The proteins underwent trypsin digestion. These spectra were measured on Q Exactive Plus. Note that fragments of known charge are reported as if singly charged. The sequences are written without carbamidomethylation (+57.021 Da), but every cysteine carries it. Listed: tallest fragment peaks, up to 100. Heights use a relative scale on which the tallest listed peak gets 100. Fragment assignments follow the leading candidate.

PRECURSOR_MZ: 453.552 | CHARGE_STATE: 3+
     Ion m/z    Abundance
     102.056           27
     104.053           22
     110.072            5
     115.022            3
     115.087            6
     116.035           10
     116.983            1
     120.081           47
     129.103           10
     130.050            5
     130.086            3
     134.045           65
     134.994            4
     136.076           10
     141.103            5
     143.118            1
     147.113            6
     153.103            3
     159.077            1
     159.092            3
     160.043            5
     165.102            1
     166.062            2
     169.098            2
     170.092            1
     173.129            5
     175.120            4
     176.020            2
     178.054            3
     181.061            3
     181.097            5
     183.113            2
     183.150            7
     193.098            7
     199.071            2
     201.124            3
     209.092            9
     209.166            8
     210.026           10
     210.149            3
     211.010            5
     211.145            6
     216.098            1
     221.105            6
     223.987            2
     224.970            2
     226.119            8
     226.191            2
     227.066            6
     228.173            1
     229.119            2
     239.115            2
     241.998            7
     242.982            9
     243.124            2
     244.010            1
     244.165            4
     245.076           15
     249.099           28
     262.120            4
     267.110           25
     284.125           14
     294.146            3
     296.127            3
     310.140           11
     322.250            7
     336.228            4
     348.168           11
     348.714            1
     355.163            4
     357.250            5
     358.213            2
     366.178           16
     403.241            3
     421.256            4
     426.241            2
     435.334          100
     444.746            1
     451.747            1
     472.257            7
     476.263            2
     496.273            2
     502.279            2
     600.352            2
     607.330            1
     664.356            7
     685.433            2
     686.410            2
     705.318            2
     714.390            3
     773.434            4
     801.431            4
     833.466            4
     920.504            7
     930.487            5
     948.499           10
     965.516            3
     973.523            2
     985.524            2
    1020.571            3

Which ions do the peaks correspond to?
- 134.045: y1+
- 267.110: b2+
- 366.178: b3+
- 426.241: b7++
- 965.516: b8+
- 116.035: y1-H2O+
- 245.076: y2-H2O+
- 249.099: b2-H2O+
- 348.168: b3-H2O+
- 476.263: b4-H2O+
- 686.410: b6-H2O+
- 833.466: b7-H2O+
- 948.499: b8-NH3+
- 102.056: a1+
- 239.115: a2+
- 183.150: internal-PL-CO
- 211.145: internal-PL
- 228.173: internal-VK
- 262.120: internal-FN
- 358.213: internal-PLF
- 472.257: internal-PLFN
- 104.053: immonium M
- 110.072: immonium H
- 120.081: immonium F

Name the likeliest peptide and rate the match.
EHVKPLFNMED
Conf.: confident

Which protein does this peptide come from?
Bleomycin hydrolase (BLMH, Q13867), residues 256 to 266.

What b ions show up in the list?
b2, b3, b7 and b8.